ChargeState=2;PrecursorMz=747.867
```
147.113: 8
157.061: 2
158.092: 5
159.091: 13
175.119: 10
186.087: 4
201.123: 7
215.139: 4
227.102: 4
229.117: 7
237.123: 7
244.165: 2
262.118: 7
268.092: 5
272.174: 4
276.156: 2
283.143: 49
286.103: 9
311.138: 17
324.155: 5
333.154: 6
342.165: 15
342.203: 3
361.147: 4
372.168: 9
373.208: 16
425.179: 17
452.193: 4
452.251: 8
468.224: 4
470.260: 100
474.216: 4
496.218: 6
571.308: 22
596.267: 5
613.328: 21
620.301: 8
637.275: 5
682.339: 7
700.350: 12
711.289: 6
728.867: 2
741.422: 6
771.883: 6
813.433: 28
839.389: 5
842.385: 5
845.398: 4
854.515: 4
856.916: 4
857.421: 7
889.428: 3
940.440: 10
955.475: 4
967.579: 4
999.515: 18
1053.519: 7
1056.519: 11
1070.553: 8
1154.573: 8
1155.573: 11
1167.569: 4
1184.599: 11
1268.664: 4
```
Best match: YFNAWLETPPEK - 0.99
Chemical formula: C72H99N15O20; Calculated mass: 1493.7191 Da; Measured neutral mass: 1493.719 Da; Order taken from the database: Y1-F2
Matched peaks:
y4	470.260
a2	283.143
y7	813.433
y5	571.308
y8	999.515
b3	425.179
b2	311.138
y3	373.208
y6-NH3 2+	342.165
W immonium	159.091
y6	700.350
y10	1184.599
internal NAW	372.168
y9	1070.553
y4-H2O	452.251
y1	147.113
y6-H2O	682.339
internal FN	262.118
y9-NH3	1053.519
internal FNA	333.154
b4	496.218
internal PPE	324.155
internal NA-CO	158.092
a4	468.224
y10-NH3	1167.569
internal NA	186.087
internal PE	227.102
y2	276.156

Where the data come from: Source organism: Rattus norvegicus. The sample: material: beta cell line (insulinoma cells); extract: anti-FLAG co-immunoprecipitate, on-bead tryptic digest. Proteolytic enzyme: trypsin. Which instrument and fragmentation? Q Exactive and HCD.